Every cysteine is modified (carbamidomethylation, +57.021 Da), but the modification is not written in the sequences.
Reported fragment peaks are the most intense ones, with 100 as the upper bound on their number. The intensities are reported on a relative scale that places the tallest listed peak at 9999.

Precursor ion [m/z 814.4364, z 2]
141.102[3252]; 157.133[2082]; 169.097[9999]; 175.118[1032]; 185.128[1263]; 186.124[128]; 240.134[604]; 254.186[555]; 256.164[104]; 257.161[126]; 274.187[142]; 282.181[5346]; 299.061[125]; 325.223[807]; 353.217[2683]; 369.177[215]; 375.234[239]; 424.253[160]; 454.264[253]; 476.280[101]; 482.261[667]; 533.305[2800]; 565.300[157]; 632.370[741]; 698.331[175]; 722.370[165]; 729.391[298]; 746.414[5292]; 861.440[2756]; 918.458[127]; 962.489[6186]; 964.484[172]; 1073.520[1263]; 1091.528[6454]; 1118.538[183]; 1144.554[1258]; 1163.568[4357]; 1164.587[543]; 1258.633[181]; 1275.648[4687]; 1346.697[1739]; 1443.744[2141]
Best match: LAPAEVSTVIVDEER, probability 25%
Measured neutral mass: 1626.858 Da
Assignments: y1 175.12, y11 1275.65, y12 1346.70, y13 1443.74, y13^2 722.37, b2 185.13, b3 282.18, b4 353.22, b5 482.26, y10-NH3^2 565.30, y11-NH3 1258.63, a2 157.13, a3 254.19, a4 325.22, a5 454.26, int APA 240.13, int APAE 369.18

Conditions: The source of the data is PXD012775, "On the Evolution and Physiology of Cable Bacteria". Material from Candidatus Electronema was analysed. Sample details: material: freshwater sediment enrichment lysate. enzyme=trypsin. What were the spectra measured on? Q Exactive. Where isotope peaks gave a fragment's charge, it was converted to its singly charged m/z.